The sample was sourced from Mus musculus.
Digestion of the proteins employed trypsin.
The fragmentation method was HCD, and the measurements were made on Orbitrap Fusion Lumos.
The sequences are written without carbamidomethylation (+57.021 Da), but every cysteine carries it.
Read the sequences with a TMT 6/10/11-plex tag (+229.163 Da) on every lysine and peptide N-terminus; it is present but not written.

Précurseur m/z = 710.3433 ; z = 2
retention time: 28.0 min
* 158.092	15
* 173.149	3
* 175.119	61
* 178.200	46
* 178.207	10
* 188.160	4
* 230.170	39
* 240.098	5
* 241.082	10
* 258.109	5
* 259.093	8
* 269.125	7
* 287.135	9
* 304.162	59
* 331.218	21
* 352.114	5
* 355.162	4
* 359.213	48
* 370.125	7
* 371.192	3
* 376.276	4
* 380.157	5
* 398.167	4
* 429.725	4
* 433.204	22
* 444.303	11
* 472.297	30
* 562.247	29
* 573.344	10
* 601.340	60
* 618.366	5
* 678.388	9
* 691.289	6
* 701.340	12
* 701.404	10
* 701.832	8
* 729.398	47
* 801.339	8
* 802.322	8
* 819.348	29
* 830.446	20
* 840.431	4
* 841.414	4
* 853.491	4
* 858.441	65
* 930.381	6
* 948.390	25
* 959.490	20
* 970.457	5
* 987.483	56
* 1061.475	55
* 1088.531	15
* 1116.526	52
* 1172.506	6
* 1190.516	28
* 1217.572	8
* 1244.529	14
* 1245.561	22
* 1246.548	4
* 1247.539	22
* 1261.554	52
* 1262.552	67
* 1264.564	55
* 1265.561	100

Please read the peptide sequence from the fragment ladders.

Since the precursor at m/z 710.3433 has charge 2+, its neutral mass is 1418.672 Da.

y ladder, starting at 19.018 for water plus a proton, read from the C-terminus:
y1 175.119: +156.101 = R
y2 304.162: +129.043 = E
y3 433.204: +129.042 = E
y4 562.247: +129.043 = E
y5 691.289: +129.042 = E
y6 819.348: +128.059 = Q
y7 948.390: +129.042 = E
y8 1061.475: +113.085 = L/I
From: last y ion; to: whole peptide (MH+); difference: 358.20 = E with the terminal +229.16

b series read N-terminus first; origin at a proton (1.007):
b1 359.213: +358.206 = E with the terminal +229.16
b2 472.297: +113.084 = L/I
b3 601.340: +129.043 = E
b4 729.398: +128.058 = Q
b5 858.441: +129.043 = E
b6 987.483: +129.042 = E
b7 1116.526: +129.043 = E
b8 1245.561: +129.035 = E
Gap between the last b ion and the whole peptide (MH+, less water): 156.11 = R

Record: peptide ELEQEEEER, matched; mass 1418.673 Da, calculated. The masses do not tell L from I, so that choice is not read from the ladders.

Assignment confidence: 99%
Explained peaks: 175.12 -> y1, 304.16 -> y2, 433.20 -> y3, 562.25 -> y4, 691.29 -> y5, 819.35 -> y6, 948.39 -> y7, 1061.48 -> y8, 359.21 -> b1, 472.30 -> b2, 601.34 -> b3, 729.40 -> b4, 858.44 -> b5, 987.48 -> b6, 1116.53 -> b7, 1245.56 -> b8, 158.09 -> y1-NH3, 287.14 -> y2-NH3, 801.34 -> y6-H2O, 802.32 -> y6-NH3, 930.38 -> y7-H2O, 840.43 -> b5-H2O, 841.41 -> b5-NH3, 970.46 -> b6-NH3, 331.22 -> a1, 444.30 -> a2, 573.34 -> a3, 701.40 -> a4, 830.45 -> a5, 959.49 -> a6, 1088.53 -> a7, 1217.57 -> a8, 701.34 -> parent-H2O 2+, 701.83 -> parent-NH3 2+, 240.10 -> EQ-H2O internal, 241.08 -> EE-H2O internal, 258.11 -> EQ internal, 259.09 -> EE internal, 371.19 -> LEQ internal, 230.17 -> cleaved tag